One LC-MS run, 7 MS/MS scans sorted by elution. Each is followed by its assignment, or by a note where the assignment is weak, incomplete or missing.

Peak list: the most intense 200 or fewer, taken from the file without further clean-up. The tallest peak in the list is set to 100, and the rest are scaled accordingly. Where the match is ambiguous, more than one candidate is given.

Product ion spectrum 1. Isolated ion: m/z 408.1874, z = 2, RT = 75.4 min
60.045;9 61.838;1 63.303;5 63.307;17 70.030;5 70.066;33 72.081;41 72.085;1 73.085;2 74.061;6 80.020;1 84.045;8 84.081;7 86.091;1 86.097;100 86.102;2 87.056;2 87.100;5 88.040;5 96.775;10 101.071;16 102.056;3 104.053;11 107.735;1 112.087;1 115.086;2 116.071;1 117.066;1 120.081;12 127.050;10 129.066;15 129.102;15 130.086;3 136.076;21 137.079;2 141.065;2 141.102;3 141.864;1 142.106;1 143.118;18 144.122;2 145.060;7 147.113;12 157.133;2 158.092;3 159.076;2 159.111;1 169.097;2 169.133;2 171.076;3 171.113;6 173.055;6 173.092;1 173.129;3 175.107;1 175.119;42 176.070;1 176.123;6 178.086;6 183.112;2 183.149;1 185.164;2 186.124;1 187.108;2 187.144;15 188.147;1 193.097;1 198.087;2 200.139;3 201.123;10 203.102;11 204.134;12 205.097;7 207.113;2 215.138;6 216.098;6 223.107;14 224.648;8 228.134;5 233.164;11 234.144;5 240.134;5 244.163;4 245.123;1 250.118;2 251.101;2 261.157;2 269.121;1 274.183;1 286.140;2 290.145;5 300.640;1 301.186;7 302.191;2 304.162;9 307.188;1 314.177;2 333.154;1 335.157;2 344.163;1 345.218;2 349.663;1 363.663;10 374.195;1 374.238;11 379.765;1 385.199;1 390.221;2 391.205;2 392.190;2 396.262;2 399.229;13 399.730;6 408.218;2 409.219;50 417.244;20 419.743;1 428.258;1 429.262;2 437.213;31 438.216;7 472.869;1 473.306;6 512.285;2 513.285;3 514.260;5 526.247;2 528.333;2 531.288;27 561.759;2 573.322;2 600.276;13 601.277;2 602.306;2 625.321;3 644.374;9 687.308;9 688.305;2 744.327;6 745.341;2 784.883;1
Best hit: AGSYFDR
P(correct): 0.99
Modified residues: none | Explained intensity: 24% | Measured neutral mass: 814.360 Da
Peak annotations: 60.045 is immonium S | 88.040 is immonium D | 101.071 is a2 | 112.087 is immonium R-NH3 | 120.081 is immonium F | 129.066 is b2 | 136.076 is immonium Y | 137.079 is immonium Y M+1 | 158.092 is y1-NH3 | 175.119 is y1 | 176.123 is y1 M+1 | 198.087 is b3-H2O | 216.098 is b3 | 290.145 is y2 | 300.640 is y4++ | 363.663 is y6-H2O++ | 437.213 is y3 | 438.216 is y3 M+1 | 600.276 is y4 | 601.277 is y4 M+1 | 687.308 is y5 | 688.305 is y5 M+1 | 744.327 is y6

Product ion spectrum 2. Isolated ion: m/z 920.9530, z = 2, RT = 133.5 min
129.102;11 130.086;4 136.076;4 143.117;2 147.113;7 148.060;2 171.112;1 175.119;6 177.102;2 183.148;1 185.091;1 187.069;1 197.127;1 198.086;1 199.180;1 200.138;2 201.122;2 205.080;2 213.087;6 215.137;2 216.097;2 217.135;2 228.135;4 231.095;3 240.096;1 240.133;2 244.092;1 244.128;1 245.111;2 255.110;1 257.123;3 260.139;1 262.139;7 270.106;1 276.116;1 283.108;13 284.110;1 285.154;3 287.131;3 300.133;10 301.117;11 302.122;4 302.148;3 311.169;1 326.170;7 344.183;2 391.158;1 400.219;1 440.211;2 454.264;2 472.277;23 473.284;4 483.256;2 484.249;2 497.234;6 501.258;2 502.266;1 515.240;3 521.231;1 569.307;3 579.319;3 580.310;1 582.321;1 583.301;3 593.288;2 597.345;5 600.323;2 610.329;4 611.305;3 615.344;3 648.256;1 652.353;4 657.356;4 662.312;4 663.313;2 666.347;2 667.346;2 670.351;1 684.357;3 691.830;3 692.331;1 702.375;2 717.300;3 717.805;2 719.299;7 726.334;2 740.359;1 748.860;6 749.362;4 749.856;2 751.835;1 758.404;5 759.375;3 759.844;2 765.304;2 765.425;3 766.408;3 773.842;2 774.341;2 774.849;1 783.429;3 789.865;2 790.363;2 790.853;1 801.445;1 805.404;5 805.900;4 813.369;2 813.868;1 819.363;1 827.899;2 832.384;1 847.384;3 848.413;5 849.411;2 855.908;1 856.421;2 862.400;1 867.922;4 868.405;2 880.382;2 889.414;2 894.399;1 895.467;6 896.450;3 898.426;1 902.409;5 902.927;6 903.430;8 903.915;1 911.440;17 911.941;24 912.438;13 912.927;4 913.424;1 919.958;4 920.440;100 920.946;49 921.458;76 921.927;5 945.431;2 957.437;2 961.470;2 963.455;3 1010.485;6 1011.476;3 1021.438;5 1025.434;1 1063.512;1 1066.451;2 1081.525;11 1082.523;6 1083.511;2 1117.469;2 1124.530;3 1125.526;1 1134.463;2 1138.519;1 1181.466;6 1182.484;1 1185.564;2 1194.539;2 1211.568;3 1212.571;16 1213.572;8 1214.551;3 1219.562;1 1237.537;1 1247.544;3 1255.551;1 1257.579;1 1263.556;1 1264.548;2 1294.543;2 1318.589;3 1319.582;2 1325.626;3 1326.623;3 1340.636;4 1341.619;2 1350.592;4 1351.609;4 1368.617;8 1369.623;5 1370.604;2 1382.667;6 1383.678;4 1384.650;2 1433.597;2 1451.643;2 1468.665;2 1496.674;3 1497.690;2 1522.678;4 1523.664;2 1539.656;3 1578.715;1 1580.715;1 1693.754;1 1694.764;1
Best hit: ETLNGLMADHTGQPLDK via the M+1 peak
P(correct): 0.99
Modified residues: none | Explained intensity: 35% | Measured neutral mass: 1839.891 Da (M+1 peak)
Peak annotations: 129.102 is y1-H2O | 130.086 is y1-NH3 | 143.117 is GL-CO internal | 147.113 is y1 | 171.112 is GL internal | 187.069 is AD internal | 197.127 is TL-H2O internal | 200.138 is LN-CO internal | 213.087 is b2-H2O | 215.137 is TL internal | 228.135 is LN internal | 231.095 is b2 | 244.128 is y2-H2O | 245.111 is y2-NH3 | 262.139 is y2 | 285.154 is LNG internal | 326.170 is b3-H2O | 344.183 is b3 | 440.211 is b4-H2O | 454.264 is y4-H2O | 472.277 is y4 | 473.284 is y4 M+1 | 497.234 is b5-H2O | 515.240 is b5 | 582.321 is y5-H2O | 583.301 is y5-NH3 | 600.323 is y5 | 610.329 is b6-H2O | 611.305 is b6-NH3 | 657.356 is y6 | 691.830 is y13++ | 692.331 is y13++ M+1 | 740.359 is y14-NH3++ | 748.860 is y14++ | 749.362 is y14++ M+1 | 758.404 is y7 | 759.375 is b7 | 805.404 is y15++ | 805.900 is y15++ M+1 | 813.369 is b8-NH3 | 847.384 is b16++ | 895.467 is y8 | 911.440 is p-H2O++ | 911.941 is p-NH3++ | 912.438 is p-NH3++ M+1 | 945.431 is b9 | 1010.485 is y9 | 1063.512 is y10-H2O | 1081.525 is y10 | 1082.523 is y10 M+1 | 1194.539 is y11-H2O | 1212.571 is y11 | 1213.572 is y11 M+1 | 1325.626 is y12 | 1326.623 is y12 M+1 | 1350.592 is b13-H2O | 1368.617 is b13 | 1369.623 is b13 M+1 | 1382.667 is y13 | 1383.678 is y13 M+1 | 1693.754 is b16 | 1694.764 is b16 M+1

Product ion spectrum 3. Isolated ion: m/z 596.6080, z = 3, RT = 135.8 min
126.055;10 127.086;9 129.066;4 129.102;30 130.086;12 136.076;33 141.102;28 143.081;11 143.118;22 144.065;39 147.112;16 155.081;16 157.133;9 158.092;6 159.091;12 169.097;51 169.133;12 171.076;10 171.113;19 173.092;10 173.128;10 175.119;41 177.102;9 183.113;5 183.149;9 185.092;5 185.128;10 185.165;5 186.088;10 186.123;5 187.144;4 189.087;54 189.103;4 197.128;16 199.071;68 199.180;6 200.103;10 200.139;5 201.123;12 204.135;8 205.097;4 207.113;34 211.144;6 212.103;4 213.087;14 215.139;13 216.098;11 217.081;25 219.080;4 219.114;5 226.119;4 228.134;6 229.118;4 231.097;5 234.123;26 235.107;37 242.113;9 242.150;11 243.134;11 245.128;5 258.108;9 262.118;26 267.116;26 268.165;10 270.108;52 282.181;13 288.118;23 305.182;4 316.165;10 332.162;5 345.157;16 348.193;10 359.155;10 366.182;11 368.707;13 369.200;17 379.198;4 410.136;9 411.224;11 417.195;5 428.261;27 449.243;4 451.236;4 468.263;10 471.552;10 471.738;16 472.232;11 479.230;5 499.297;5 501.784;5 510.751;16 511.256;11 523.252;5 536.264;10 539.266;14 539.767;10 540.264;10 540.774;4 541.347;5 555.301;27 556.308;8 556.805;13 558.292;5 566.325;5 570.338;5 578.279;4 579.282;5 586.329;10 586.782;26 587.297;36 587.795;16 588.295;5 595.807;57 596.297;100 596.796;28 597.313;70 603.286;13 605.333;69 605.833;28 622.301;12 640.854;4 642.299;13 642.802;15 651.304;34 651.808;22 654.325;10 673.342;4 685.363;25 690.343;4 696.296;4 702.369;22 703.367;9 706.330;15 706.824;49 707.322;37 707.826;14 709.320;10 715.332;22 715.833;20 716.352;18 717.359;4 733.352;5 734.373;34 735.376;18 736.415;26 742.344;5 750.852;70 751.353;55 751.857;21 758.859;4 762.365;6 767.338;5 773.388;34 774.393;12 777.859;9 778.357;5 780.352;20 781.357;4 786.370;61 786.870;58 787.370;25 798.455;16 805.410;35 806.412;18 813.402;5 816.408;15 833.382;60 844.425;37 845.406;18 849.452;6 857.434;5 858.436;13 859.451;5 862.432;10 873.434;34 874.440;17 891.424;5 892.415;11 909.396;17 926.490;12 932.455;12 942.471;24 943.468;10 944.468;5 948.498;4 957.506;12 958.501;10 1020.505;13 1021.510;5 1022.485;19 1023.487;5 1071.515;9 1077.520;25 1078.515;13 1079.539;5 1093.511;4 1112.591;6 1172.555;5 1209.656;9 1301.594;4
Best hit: DTAAQETEHAFAH(+57.02)FR
P(correct): 0.70
Not ruled out: anything else (0.30)
Measured neutral mass: 1786.802 Da
Peak annotations: 158.092 is y1-NH3 | 175.119 is y1 | 189.087 is a2 | 199.071 is b2-H2O | 217.081 is b2 | 270.108 is b3-H2O | 288.118 is b3 | 359.155 is b4 | 471.738 is y7++ | 536.264 is y8++ | 586.782 is y9++ | 642.299 is y10-H2O++ | 642.802 is y10-H2O++ M+1 | 651.304 is y10++ | 651.808 is y10++ M+1 | 706.330 is y11-H2O++ | 706.824 is y11-NH3++ | 707.322 is y11-NH3++ M+1 | 707.826 is y11-NH3++ M+2 | 715.332 is y11++ | 715.833 is y11++ M+1 | 734.373 is y5 | 735.376 is y5 M+1 | 742.344 is y12-NH3++ | 750.852 is y12++ | 751.353 is y12++ M+1 | 751.857 is y12++ M+2 | 777.859 is y13-NH3++ | 778.357 is y13-NH3++ M+1 | 786.370 is y13++ | 786.870 is y13++ M+1 | 787.370 is y13++ M+2 | 805.410 is y6 | 806.412 is y6 M+1 | 942.471 is y7 | 943.468 is y7 M+1 | 944.468 is y7 M+2 | 1071.515 is y8 | 1172.555 is y9 | 1301.594 is y10

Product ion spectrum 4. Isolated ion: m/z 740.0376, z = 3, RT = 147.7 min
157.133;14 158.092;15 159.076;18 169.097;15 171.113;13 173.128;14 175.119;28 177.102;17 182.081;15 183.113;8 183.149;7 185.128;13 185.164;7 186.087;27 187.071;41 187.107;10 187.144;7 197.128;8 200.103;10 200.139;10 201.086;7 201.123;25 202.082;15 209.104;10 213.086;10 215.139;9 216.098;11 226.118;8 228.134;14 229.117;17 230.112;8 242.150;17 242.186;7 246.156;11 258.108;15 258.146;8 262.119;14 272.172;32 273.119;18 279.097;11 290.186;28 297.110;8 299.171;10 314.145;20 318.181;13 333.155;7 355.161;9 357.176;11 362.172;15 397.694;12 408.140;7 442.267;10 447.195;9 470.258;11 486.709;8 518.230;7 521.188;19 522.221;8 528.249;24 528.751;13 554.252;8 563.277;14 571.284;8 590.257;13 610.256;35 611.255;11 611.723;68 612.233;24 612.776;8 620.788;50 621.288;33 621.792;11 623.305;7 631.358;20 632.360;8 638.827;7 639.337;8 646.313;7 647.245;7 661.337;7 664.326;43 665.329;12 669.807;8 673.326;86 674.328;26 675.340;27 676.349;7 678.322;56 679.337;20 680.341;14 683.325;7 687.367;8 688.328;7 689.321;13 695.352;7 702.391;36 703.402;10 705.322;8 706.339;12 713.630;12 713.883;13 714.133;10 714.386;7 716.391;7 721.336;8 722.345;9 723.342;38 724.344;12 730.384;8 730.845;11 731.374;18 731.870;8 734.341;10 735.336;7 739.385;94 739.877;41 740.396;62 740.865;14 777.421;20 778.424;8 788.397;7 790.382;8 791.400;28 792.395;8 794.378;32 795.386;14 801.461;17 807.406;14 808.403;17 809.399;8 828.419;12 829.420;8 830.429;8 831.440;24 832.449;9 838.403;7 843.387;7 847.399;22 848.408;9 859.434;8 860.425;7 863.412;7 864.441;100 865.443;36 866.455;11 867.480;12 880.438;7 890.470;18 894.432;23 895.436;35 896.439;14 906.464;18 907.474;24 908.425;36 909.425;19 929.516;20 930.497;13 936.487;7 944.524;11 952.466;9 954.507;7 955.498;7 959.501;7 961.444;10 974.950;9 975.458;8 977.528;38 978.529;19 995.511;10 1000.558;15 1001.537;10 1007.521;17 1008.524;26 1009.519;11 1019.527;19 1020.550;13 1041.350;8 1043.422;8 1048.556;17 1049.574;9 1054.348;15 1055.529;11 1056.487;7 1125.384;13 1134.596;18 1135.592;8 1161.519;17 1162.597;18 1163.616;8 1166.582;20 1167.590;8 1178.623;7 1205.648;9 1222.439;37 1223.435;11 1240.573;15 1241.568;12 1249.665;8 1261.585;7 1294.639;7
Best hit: HADATNIANFNAISITNNSTK via the M+1 peak
P(correct): 0.99
Modified residues: none | Explained intensity: 25% | Measured neutral mass: 2217.091 Da (M+1 peak)
Peak annotations: 209.104 is b2 | 258.108 is ADA internal | 299.171 is NIA internal | 333.155 is ANF internal | 362.172 is b7++ | 397.694 is b8++ | 528.249 is b10++ | 528.751 is b10++ M+1 | 563.277 is y5 | 610.256 is b6 | 611.255 is b6 M+1 | 620.788 is b12++ | 621.288 is b12++ M+1 | 621.792 is b12++ M+2 | 646.313 is y6-H2O | 664.326 is y6 | 665.329 is y6 M+1 | 695.352 is a7 | 705.322 is b7-H2O | 723.342 is b7 | 724.344 is b7 M+1 | 777.421 is y7 | 778.424 is y7 M+1 | 794.378 is b8 | 795.386 is b8 M+1 | 864.441 is y8 | 865.443 is y8 M+1 | 866.455 is y8 M+2 | 908.425 is b9 | 909.425 is b9 M+1 | 959.501 is y9-H2O | 977.528 is y9 | 978.529 is y9 M+1 | 1048.556 is y10 | 1162.597 is y11 | 1240.573 is b12 | 1241.568 is b12 M+1

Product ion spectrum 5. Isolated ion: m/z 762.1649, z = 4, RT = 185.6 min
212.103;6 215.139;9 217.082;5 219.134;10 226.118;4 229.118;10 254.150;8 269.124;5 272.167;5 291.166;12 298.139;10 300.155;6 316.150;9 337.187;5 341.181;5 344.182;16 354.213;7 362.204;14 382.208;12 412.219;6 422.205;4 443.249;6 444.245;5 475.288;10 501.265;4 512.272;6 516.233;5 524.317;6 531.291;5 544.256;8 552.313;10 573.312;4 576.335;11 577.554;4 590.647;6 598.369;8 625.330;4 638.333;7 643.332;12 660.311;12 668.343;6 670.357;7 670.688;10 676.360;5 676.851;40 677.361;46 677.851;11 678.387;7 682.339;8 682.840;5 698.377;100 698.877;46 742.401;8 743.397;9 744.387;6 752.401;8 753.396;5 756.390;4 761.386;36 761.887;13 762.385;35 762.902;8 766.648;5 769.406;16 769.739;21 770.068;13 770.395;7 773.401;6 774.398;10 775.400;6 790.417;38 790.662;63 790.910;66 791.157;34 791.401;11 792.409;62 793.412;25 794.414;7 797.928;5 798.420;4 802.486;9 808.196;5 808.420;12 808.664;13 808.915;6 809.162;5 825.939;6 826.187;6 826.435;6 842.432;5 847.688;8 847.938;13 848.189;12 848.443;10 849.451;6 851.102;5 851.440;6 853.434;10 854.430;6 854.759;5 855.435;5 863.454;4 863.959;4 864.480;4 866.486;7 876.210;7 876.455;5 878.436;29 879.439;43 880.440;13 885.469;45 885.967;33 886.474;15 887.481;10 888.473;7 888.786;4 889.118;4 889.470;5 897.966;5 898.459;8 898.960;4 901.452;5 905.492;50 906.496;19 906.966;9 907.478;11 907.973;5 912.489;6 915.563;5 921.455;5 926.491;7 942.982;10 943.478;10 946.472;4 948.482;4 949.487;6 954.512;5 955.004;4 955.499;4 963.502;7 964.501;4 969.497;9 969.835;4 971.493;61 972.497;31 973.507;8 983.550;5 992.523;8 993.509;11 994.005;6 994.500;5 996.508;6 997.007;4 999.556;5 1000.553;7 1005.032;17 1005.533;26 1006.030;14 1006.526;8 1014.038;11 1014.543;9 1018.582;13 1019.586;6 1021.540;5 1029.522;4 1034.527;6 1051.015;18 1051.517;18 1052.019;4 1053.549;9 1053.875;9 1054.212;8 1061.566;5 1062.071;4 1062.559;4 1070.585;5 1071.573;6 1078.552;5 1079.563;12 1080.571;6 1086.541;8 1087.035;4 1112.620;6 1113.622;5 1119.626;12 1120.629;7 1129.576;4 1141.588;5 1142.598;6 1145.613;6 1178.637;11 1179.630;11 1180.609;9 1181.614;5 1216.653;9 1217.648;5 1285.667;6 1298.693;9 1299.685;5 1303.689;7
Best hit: VSEVEVVKLENAKDNASITLLDTTIASGK via the M+1 peak
P(correct): 0.98
Modified residues: none | Explained intensity: 23% | Measured neutral mass: 3044.630 Da (M+1 peak)
Peak annotations: 291.166 is y3 | 298.139 is b3-H2O | 316.150 is b3 | 362.204 is y4 | 443.249 is TLLD internal | 444.245 is y9-H2O++ | 475.288 is y5 | 544.256 is b5 | 576.335 is y6 | 643.332 is b6 | 676.360 is b19+++ | 742.401 is b7 | 774.398 is y8-H2O | 775.400 is y8-H2O M+1 | 792.409 is y8 | 793.412 is y8 M+1 | 794.414 is y8 M+2 | 863.454 is b16++ | 863.959 is b16++ M+1 | 888.473 is y9-NH3 | 889.470 is y9-NH3 M+1 | 897.966 is b17-H2O++ | 898.459 is b17-NH3++ | 898.960 is b17-NH3++ M+1 | 905.492 is y9 | 906.496 is y9 M+1 | 906.966 is b17++ | 954.512 is b18-H2O++ | 963.502 is b18++ | 1005.032 is b19-H2O++ | 1005.533 is b19-NH3++ | 1006.030 is b19-NH3++ M+1 | 1006.526 is b19-NH3++ M+2 | 1014.038 is b19++ | 1014.543 is b19++ M+1 | 1018.582 is y10 | 1019.586 is y10 M+1 | 1061.566 is b20-H2O++ | 1062.071 is b20-H2O++ M+1 | 1070.585 is b20++ | 1079.563 is y21-NH3++ | 1112.620 is b10 | 1113.622 is b10 M+1 | 1119.626 is y11 | 1120.629 is y11 M+1 | 1285.667 is b24++

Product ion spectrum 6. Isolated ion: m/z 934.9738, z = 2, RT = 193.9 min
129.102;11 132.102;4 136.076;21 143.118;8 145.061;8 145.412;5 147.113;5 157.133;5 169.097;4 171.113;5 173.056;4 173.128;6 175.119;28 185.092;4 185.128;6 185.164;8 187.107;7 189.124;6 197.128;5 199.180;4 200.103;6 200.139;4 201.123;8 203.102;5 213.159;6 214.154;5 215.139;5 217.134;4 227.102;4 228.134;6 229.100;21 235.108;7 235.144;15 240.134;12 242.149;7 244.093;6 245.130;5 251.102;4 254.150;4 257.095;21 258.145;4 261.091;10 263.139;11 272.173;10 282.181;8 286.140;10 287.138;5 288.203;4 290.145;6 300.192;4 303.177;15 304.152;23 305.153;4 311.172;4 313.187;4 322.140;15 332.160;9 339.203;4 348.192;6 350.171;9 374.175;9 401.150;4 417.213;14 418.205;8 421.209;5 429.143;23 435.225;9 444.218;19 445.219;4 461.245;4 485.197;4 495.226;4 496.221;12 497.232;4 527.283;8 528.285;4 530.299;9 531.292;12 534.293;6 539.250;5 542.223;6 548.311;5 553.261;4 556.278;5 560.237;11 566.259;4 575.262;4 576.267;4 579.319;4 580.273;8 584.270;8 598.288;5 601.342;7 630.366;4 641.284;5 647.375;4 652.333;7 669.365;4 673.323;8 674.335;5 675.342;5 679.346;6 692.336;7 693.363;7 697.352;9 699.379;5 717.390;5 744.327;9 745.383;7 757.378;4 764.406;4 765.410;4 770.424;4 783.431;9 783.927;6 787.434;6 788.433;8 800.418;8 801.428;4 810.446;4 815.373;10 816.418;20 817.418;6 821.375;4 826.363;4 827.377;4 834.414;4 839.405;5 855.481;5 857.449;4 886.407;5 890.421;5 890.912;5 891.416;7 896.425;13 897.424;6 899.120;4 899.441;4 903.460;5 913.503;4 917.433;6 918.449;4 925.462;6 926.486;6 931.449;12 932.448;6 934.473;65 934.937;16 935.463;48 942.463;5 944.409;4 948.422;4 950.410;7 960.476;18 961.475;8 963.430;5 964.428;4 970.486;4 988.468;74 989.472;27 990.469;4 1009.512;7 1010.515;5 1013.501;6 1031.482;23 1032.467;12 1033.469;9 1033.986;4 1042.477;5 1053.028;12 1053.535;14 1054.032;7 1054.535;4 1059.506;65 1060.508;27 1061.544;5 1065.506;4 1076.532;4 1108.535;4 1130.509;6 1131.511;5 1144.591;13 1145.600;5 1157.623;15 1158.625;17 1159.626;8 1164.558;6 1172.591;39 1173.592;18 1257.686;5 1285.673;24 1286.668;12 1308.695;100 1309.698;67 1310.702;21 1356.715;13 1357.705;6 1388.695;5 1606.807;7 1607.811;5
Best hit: YVSYALLAGDAS(+27.99)VLQDR
P(correct): 0.85
Not ruled out: anything else (0.15)
Modified residues: formylation on S12 | Explained intensity: 31% | Measured neutral mass: 1867.933 Da
Peak annotations: 136.076 is immonium Y | 175.119 is y1 | 235.144 is a2 | 242.149 is LAG internal | 244.093 is AGD internal | 245.130 is b2-H2O | 263.139 is b2 | 286.140 is AS(+27.99)V internal | 290.145 is y2 | 322.140 is SYA internal | 332.160 is b3-H2O | 348.192 is YAL internal | 350.171 is b3 | 418.205 is y3 | 421.209 is VSYA internal | 435.225 is SYAL internal | 495.226 is b4-H2O | 531.292 is y4 | 556.278 is a5 | 566.259 is b5-H2O | 584.270 is b5 | 679.346 is b6-H2O | 697.352 is b6 | 745.383 is y6 | 810.446 is b7 | 816.418 is y7 | 817.418 is y7 M+1 | 931.449 is y8 | 932.448 is y8 M+1 | 988.468 is y9 | 989.472 is y9 M+1 | 990.469 is y9 M+2 | 1042.477 is y10-NH3 | 1059.506 is y10 | 1060.508 is y10 M+1 | 1172.591 is y11 | 1173.592 is y11 M+1 | 1285.673 is y12 | 1286.668 is y12 M+1 | 1356.715 is y13 | 1606.807 is y15 | 1607.811 is y15 M+1

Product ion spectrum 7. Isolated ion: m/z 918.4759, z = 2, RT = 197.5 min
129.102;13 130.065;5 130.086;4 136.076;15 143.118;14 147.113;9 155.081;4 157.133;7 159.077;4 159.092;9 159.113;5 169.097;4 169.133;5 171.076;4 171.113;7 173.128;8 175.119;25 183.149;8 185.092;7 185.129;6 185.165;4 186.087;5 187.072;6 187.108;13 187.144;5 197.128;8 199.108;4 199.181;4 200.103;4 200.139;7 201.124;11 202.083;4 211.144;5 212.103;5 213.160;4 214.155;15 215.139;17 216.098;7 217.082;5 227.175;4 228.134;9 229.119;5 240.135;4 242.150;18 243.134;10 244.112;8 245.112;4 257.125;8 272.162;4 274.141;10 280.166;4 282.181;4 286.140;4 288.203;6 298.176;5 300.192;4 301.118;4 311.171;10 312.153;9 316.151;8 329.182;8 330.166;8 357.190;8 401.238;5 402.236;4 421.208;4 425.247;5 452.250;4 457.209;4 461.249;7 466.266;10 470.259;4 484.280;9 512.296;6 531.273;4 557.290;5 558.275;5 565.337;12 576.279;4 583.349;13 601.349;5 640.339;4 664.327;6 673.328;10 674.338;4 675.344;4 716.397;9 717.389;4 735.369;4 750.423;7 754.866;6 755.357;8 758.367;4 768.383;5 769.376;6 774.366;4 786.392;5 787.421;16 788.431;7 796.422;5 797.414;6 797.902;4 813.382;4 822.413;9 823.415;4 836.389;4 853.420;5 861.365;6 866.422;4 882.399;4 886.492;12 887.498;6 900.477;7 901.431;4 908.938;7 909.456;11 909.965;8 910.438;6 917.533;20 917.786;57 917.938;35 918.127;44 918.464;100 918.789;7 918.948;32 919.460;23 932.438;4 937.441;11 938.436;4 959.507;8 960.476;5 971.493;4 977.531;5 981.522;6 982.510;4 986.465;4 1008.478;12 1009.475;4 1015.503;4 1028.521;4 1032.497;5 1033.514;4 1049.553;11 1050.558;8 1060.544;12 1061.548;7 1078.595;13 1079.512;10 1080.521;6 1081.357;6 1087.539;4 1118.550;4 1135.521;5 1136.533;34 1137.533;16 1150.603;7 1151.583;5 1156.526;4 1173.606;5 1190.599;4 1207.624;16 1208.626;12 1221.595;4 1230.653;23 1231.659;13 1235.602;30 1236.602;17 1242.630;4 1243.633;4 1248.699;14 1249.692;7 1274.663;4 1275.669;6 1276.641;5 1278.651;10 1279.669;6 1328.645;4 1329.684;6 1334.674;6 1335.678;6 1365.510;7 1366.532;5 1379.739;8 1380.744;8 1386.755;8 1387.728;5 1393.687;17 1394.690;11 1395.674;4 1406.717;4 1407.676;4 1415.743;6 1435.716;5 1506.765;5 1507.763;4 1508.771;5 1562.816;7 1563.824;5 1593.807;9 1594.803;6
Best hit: SVITTVVGAADSASRFPSA
P(correct): 0.99
Modified residues: none | Explained intensity: 17% | Measured neutral mass: 1834.937 Da
Peak annotations: 159.077 is y2-H2O | 159.113 is a2 | 169.097 is b2-H2O | 187.108 is b2 | 200.103 is GAA internal | 228.134 is VGA internal | 274.141 is y3 | 282.181 is b3-H2O | 300.192 is b3 | 401.238 is b4 | 421.208 is y4 | 484.280 is b5-H2O | 583.349 is b6-H2O | 601.349 is b6 | 735.369 is y7 | 822.413 is y8 | 823.415 is y8 M+1 | 937.441 is y9 | 938.436 is y9 M+1 | 1008.478 is y10 | 1009.475 is y10 M+1 | 1079.512 is y11 | 1080.521 is y11 M+1 | 1136.533 is y12 | 1137.533 is y12 M+1 | 1235.602 is y13 | 1236.602 is y13 M+1 | 1334.674 is y14 | 1335.678 is y14 M+1 | 1415.743 is b15 | 1435.716 is y15 | 1562.816 is b16 | 1563.824 is b16 M+1

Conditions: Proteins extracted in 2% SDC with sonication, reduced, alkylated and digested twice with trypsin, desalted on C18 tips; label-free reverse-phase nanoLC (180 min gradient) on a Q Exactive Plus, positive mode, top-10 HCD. The sample: organism: Synechococcus; treatment: cyanophage infection. Protease for the digest: trypsin. Frag. method: HCD.